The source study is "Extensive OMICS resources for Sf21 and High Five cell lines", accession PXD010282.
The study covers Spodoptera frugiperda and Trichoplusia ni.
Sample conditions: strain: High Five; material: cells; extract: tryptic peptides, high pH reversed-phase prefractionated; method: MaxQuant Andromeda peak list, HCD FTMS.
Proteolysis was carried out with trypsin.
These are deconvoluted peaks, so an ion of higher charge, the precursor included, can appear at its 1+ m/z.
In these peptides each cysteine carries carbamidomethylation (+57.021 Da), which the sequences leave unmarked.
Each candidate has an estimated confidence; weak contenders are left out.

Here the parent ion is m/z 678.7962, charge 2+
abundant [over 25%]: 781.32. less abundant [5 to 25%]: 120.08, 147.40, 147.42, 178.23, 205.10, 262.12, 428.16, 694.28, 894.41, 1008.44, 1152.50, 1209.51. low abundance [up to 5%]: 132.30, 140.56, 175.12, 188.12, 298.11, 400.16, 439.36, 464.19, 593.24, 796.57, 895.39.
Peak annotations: y1 +R = 175.12 | y3 +CE = 464.19 | y4 +E = 593.24 | y5 +T = 694.28 | y6 +S = 781.32 | y7 +L = 894.41 | y8 +N = 1008.44 | y10 +GS = 1152.50 | y11 +G = 1209.51 | b2 +FG = 205.10 | b3 +G = 262.12 | imm. F = 120.08
Possible peptides:
1. FGGSNLSTECER [almost certain, 99%]
Explained intensity: 77%
Species: Trichoplusia ni
Observed mass: 1355.578 Da
Residues the ladder does not order: C10-E11